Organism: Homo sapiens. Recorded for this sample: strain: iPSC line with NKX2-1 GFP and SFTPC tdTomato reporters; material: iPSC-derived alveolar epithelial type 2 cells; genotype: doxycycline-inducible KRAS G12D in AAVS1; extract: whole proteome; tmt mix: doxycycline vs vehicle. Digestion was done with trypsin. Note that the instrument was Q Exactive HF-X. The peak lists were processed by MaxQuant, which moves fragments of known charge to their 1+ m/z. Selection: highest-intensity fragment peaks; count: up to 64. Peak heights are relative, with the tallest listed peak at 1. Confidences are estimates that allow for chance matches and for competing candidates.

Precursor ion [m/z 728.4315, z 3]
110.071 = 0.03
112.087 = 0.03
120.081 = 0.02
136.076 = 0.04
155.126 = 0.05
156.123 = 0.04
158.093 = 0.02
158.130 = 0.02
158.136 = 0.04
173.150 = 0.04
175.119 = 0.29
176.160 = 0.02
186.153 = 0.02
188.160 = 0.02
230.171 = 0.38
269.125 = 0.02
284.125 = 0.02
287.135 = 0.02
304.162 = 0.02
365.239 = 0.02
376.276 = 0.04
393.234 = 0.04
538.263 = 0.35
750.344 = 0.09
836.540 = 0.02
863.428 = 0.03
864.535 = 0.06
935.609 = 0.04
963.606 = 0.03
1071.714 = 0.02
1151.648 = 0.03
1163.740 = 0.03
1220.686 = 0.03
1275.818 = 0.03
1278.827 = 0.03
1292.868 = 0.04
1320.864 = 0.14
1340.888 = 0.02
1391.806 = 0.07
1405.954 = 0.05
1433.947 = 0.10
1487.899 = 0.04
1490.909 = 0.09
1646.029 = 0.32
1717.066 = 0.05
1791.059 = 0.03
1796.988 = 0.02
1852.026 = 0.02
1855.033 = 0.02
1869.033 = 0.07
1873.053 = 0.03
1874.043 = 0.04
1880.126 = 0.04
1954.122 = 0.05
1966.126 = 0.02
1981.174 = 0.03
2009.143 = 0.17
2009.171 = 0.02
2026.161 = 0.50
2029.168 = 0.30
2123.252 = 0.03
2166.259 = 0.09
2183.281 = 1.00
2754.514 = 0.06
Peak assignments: 112.087 [imm(R-NH3)] | 136.076 [imm(Y)] | 158.093 [y1-NH3] | 175.119 [y1] | 230.171 [cleaved tag] | 284.125 [int PDA] | 287.135 [y2-NH3] | 304.162 [y2] | 365.239 [a1] | 393.234 [b1] | 538.263 [y4] | 750.344 [y6] | 836.540 [a3] | 863.428 [y7] | 864.535 [b3] | 935.609 [a4] | 963.606 [b4] | 1220.686 [y8] | 1292.868 [a5] | 1320.864 [b5] | 1405.954 [a6] | 1433.947 [b6] | 1646.029 [b8] | 1717.066 [b9] | 1791.059 [y11] | 1880.126 [b10] | 1981.174 [a11] | 2009.171 [b11] | 2183.281 [p]
Peptide candidates:
#1 [TMT6plex]-YK[TMT6plex]NVK[TMT6plex]LPDAYER, 0.99
Formula: C92[13C]12H166N21[15N]3O26
Theoretical neutral mass: 2182.2719 Da
Share of listed intensity explained: 61%
Protein match: Glucose-6-phosphate 1-dehydrogenase (G6PD, P11413)
Protein's organism: Homo sapiens
Precursor neutral mass: 2182.273 Da
Stretches of unproven order: K2-N3, P7-D8